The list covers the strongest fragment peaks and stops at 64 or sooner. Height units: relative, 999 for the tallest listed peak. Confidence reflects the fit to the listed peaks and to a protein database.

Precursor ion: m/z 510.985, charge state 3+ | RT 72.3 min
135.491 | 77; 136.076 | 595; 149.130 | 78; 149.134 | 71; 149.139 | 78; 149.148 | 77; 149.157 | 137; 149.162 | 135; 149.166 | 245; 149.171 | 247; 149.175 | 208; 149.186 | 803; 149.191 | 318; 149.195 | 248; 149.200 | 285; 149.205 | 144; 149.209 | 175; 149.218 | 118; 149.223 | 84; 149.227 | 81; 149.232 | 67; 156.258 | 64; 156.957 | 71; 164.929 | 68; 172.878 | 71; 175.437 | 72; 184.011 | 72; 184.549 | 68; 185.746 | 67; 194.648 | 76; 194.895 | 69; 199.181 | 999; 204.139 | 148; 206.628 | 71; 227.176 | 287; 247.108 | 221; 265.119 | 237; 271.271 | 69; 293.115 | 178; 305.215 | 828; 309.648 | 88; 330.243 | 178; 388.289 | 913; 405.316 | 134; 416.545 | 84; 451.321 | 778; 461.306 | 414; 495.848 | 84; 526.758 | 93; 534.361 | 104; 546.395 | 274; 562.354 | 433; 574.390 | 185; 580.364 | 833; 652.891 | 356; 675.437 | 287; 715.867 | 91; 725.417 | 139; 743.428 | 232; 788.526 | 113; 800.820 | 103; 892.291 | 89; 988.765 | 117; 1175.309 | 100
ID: LLK(tmtpro)EYEK(tmtpro)
Reliability: very high
Modified residues: a TMTpro tag on K3 and a TMTpro tag on K7 | Molecular formula: C59[13C]14H121N11[15N]4O19 | Share of listed intensity explained: 43% | Bonds covered: 5 of 6 | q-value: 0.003 | Source protein: DCC-interacting protein 13-alpha (Appl1, Q8K3H0) | Position in protein: 64-70
Matched peaks:
y1	451.32
y2	580.36
y3	743.43
y5++	652.89
b2	227.18
b3++	330.24
b4	788.53
y2-H2O	562.35
y3-H2O	725.42
a2	199.18
internal-LK(tmtpro)E	675.44
imm(Y)	136.08
cleaved tag	305.22

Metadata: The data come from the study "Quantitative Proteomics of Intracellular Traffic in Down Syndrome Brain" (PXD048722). Organism of origin: Mus musculus. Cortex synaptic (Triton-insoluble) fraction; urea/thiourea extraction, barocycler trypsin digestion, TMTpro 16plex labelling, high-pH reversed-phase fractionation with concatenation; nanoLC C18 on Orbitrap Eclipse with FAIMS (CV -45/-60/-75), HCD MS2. The sample: strain: Ts65Dn x B6C3F1 offspring; material: cerebral cortex synaptic fraction; extract: Triton-insoluble synaptic fraction. Proteolysis: trypsin.